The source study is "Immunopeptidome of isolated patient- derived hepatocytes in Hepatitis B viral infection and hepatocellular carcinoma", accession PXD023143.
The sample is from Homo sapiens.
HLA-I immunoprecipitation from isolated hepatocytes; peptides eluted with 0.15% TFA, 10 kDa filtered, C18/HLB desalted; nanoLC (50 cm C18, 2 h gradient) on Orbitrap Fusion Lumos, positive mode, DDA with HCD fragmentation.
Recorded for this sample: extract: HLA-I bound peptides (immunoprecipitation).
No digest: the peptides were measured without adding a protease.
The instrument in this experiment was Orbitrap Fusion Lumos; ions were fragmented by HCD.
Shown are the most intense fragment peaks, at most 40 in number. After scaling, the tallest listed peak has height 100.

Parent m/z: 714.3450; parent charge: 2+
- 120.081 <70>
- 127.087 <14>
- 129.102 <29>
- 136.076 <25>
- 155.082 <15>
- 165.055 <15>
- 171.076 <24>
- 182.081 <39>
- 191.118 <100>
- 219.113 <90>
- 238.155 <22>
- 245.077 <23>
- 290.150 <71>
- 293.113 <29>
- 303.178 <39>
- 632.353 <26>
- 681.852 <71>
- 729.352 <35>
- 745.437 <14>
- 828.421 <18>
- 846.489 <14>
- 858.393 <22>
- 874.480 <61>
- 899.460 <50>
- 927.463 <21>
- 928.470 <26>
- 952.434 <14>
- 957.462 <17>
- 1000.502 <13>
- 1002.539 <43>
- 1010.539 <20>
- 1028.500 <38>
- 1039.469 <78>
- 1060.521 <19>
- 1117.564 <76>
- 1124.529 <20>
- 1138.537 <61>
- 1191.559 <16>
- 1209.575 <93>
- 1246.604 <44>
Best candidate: AFAVSRLEQDEY, probability 0.99
Modifications: none
Molecular formula: C63H94N16O22
Calculated mass: 1426.6729 Da
Precursor error: +1.8 ppm
Matched intensity: 65%
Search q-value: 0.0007
From protein: Trifunctional enzyme subunit beta, mitochondrial (HADHB, P55084)
Position in protein: 233-244
Protein's organism: Homo sapiens
Measured neutral mass: 1426.675 Da
Order not shown by the fragments: A1-F2
Peaks accounted for: 191.118 [a2+], 1209.575 [y10+], 219.113 [b2+], 1039.469 [y8+], 1117.564 [b10+], 290.150 [b3+], 120.081 [F immonium], 874.480 [b8+], 1138.537 [y9+], 1246.604 [b11+], 1002.539 [b9+], 182.081 [y1+], 293.113 [y2-H2O+], 632.353 [b6+], 136.076 [Y immonium], 245.077 [int. DE], 1191.559 [y10-H2O+], 952.434 [y7+], 846.489 [a8+], 745.437 [b7+]